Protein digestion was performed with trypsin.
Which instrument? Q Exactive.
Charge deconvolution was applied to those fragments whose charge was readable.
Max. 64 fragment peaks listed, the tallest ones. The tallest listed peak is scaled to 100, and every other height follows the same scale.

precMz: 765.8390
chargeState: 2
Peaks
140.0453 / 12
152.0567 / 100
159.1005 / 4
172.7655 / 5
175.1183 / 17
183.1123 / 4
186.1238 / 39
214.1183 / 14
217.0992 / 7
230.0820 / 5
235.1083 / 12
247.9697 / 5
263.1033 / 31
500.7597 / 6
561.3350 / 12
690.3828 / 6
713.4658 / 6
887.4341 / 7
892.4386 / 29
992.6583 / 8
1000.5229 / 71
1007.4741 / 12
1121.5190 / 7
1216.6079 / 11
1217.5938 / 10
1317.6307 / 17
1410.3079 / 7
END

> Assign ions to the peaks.
b2 (263.1033), y8 (892.4386), y1 (175.1183), a2 (235.1083), y5 (561.3350), y9 (1007.4741), y10 (1121.5190), y6 (690.3828)

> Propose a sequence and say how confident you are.
FDFNDSDESVTVR (confidence 0.99)

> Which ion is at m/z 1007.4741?
What appears at m/z 1007.4741 is y9, namely the last 9 residues (DSDESVTVR), charge 1+.